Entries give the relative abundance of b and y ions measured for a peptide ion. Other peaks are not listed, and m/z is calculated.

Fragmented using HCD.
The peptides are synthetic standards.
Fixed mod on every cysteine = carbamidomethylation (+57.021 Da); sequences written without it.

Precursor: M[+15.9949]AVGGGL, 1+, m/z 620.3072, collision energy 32
132.10	3	y1
189.12	6	y2
219.08	53	b2
246.14	8	y3
303.17	15	y4
318.15	100	b3
375.17	8	b4
402.23	26	y5
432.19	6	b5
473.27	2	y6
489.21	5	b6

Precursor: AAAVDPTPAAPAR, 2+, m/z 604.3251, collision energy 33
143.08	18	b2
175.12	1	y1
214.12	40	b3
291.67	11	y6 2+
313.19	6	b4
342.20	1	y7 2+
343.21	6	y3
390.72	4	y8 2+
414.25	2	y4
428.21	5	b5
448.24	1	y9 2+
485.28	2	y5
582.34	29	y6
683.38	5	y7
780.44	100	y8
895.46	31	y9
994.53	5	y10
1065.57	2	y11

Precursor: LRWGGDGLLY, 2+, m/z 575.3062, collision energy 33
182.08	32	y1
270.19	2	b2
295.17	23	y2
371.69	2	b7 2+
428.23	2	b8 2+
685.34	12	b6
742.36	33	b7
855.45	100	b8
968.53	28	b9

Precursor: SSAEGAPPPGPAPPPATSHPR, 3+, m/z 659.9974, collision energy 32
175.07	2	b2
246.11	3	b3
272.17	2	y2
375.15	2	b4
383.20	4	y7 2+
431.73	15	y8 2+
432.17	1	b5
480.26	39	y9 2+
496.26	2	y4
503.21	7	b6
592.81	1	y12 2+
597.31	2	y5
600.26	2	b7
641.34	13	y13 2+
668.35	2	y6
689.86	60	y14 2+
697.32	2	b8
738.39	100	y15 2+
765.40	16	y7
773.91	1	y16 2+
851.39	7	b10
862.45	18	y8
959.51	26	y9
1019.48	4	b12
1030.54	2	y10
1127.60	3	y11
1184.62	2	y12
1281.67	8	y13
1378.72	2	y14

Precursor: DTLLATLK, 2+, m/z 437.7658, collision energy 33
147.11	29	y1
217.08	43	b2
260.20	33	y2
329.73	1	y6 2+
330.17	7	b3
361.24	39	y3
432.28	72	y4
443.25	1	b4
545.37	100	y5
658.45	62	y6
759.50	1	y7

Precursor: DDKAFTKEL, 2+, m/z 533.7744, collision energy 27
132.10	13	y1
231.06	8	b2
261.14	15	y2
359.16	11	b3
389.24	17	y3
403.71	4	b7 2+
418.75	63	y7 2+
430.19	40	b4
468.23	100	b8 2+
476.26	81	y8 2+
490.29	21	y4
577.26	25	b5
637.36	41	y5
678.31	19	b6
708.39	53	y6
806.40	33	b7
836.49	9	y7
935.45	8	b8

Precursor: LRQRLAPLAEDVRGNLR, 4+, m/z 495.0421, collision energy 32
175.12	2	y1
277.68	1	b4 2+
357.72	100	y6 2+
415.24	1	y7 2+
459.27	2	y4
510.33	1	b9 2+
574.85	2	b10 2+
620.34	3	y11 2+
632.36	34	b11 2+

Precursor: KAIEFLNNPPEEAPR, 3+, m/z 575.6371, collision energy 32
175.12	2	y1
200.14	2	b2
272.17	6	y2
313.22	6	b3
343.21	8	y3
349.68	21	y6 2+
398.20	100	y7 2+
442.27	5	b4
465.76	5	b8 2+
472.25	9	y4
589.33	18	b5
601.29	12	y5
698.35	70	y6
702.42	13	b6
795.40	32	y7
816.46	11	b7
909.44	3	y8
930.50	12	b8

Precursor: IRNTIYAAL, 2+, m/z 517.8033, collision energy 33
132.10	56	y1
203.14	50	y2
243.15	2	b4 2+
270.19	2	b2
274.18	3	y3
299.69	3	b5 2+
381.22	4	b6 2+
384.24	2	b3
416.74	1	b7 2+
485.28	15	b4
598.37	49	b5
761.43	68	b6
832.47	100	b7
903.50	49	b8
921.52	1	y8

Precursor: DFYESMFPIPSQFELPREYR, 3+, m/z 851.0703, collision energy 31
175.12	3	y1
263.10	15	b2
338.18	11	y2
426.17	6	b3
555.21	4	b4
642.24	3	b5
711.36	32	y11 2+
720.38	1	y5
767.90	3	y12 2+
773.28	2	b6
816.43	100	y13 2+
833.46	3	y6
889.96	52	y14 2+
920.35	1	b7
955.49	16	y15 2+
999.00	27	y16 2+
1063.52	14	y17 2+
1145.05	4	y18 2+
1421.72	2	y11

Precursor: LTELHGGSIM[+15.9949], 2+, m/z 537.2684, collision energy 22
166.05	100	y1
215.14	23	b2
279.14	14	y2
326.18	6	b6 2+
344.18	5	b3
366.17	3	y3
430.20	4	y8 2+
454.75	1	b9 2+
457.27	3	b4
480.21	10	y5
480.73	8	y9 2+
594.32	12	b5
617.27	10	y6
651.35	2	b6
708.37	5	b7
730.36	10	y7
795.40	20	b8
859.40	44	y8
908.48	73	b9
960.45	22	y9